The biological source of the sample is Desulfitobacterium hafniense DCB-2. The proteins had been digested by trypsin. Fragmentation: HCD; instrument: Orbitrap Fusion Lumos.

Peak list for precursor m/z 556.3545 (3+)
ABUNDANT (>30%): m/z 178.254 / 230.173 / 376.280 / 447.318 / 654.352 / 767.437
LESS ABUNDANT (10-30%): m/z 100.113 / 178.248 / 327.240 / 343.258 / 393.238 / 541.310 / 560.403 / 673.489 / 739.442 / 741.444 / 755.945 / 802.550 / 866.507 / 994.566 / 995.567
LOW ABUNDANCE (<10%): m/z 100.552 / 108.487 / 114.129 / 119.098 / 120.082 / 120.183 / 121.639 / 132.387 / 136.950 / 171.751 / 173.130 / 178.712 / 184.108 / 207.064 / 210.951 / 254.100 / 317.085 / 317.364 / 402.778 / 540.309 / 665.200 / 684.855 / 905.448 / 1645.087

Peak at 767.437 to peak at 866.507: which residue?
With a residue mass of 99.068, valine (V) matches the gap of 99.070.

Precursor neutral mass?
With 1.00728 as the proton mass, (m/z − 1.00728) × 3 = 1666.042 Da.

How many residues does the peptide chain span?
Residues: 10.

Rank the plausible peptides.
#1 [+229.1629]-YFNLVQLIAK[+229.1629] (confidence 0.99)

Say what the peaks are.
654.352 (b3), 447.318 (y2), 767.437 (b4), 376.280 (y1), 230.173 (whole tag), 560.403 (y3), 739.442 (a4), 866.507 (b5), 393.238 (b1), 995.567 (b6 M+1), 994.566 (b6), 673.489 (y4), 540.309 (b2), 120.082 (Imm-F)

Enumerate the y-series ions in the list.
y1, y2, y3 and y4.